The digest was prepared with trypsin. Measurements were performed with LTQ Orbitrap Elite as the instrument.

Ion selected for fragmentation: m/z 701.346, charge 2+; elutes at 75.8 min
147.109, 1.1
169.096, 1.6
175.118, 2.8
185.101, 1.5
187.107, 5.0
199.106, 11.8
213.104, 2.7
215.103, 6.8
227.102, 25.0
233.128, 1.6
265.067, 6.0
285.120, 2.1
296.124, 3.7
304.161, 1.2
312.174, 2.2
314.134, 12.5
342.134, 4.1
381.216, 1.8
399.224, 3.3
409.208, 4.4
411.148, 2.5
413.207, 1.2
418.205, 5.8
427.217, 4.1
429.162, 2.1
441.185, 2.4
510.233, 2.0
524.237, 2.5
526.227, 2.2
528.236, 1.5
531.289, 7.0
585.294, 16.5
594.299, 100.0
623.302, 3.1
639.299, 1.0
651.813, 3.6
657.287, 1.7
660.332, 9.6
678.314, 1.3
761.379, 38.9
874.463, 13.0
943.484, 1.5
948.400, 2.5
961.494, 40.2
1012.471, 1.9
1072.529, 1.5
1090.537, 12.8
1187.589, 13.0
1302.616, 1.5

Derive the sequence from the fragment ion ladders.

Precursor neutral mass is 1400.677 Da (m/z 701.346, charge state 2+).

For the y series, read from the C-terminus and start from water plus a proton (19.018):
y1 175.118: +156.100 = R
y2 304.161: +129.043 = E
y3 418.205: +114.044 = N
y4 531.289: +113.084 = L/I
y5 660.332: +129.043 = E
y6 761.379: +101.047 = T
y7 874.463: +113.084 = L/I
y8 961.494: +87.031 = S
y9 1090.537: +129.043 = E
y10 1187.589: +97.052 = P
y11 1302.616: +115.027 = D
End of the y ladder to MH+: 99.07 = V

Series: b; read from: N-terminus; start: a proton (1.007):
b2 215.103: +214.096 = a mass that would fit D + V
b ion 528.236: +313.133 = a gap, left open

So the match is VDPESITEINER, and its mass works out to 1400.678 Da. The ladders do not distinguish L from I.

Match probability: 0.99
Peak identities: 175.118 (y1+), 187.107 (a2+), 199.106 (int PE-CO), 215.103 (b2+), 227.102 (int PE), 296.124 (int PES-H2O), 304.161 (y2+), 314.134 (int PES), 418.205 (y3+), 427.217 (int PESI), 429.162 (int DPES), 528.236 (b5+), 531.289 (y4+), 585.294 (y10-H2O++), 594.299 (y10++), 623.302 (b6-H2O+), 651.813 (y11++), 660.332 (y5+), 761.379 (y6+), 874.463 (y7+), 943.484 (y8-H2O+), 961.494 (y8+), 1072.529 (y9-H2O+), 1090.537 (y9+), 1187.589 (y10+), 1302.616 (y11+)